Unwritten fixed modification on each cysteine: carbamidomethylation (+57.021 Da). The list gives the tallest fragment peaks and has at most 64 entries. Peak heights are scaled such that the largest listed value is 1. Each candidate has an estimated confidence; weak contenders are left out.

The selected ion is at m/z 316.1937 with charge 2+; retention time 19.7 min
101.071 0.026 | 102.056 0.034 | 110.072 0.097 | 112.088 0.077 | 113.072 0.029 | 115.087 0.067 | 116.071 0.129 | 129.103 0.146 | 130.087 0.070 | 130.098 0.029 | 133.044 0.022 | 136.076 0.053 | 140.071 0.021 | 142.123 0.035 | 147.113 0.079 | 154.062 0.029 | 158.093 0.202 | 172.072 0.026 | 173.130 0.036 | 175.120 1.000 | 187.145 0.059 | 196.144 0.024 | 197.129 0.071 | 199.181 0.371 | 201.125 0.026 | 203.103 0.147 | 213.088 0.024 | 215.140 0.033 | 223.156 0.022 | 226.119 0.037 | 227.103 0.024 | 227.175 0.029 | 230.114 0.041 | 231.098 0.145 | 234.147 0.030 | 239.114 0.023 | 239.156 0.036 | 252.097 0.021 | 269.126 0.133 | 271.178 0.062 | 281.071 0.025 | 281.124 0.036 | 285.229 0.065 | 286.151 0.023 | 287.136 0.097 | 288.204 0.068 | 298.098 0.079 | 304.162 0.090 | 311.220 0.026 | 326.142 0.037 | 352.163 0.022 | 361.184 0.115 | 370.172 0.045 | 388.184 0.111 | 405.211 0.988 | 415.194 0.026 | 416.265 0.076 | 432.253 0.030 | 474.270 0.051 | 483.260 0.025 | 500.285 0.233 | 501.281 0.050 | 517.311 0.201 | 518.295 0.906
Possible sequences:
- LIGGGSK, 0.75
Observed mass: 630.373 Da
Interpreted peaks: y1 at 147.113, y2 at 234.147, y5 at 405.211, y6 at 518.295, b2 at 227.175, y1-H2O at 129.103, y1-NH3 at 130.087, y5-NH3 at 388.184, y6-H2O at 500.285, a2 at 199.181, internal GGG at 172.072

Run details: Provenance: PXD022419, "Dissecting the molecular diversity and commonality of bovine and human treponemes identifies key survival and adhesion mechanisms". Sample details: organism: Treponema sp. T19; material: cell pellet. Protein digestion was performed with trypsin. Tandem mass spectra were obtained on Q Exactive.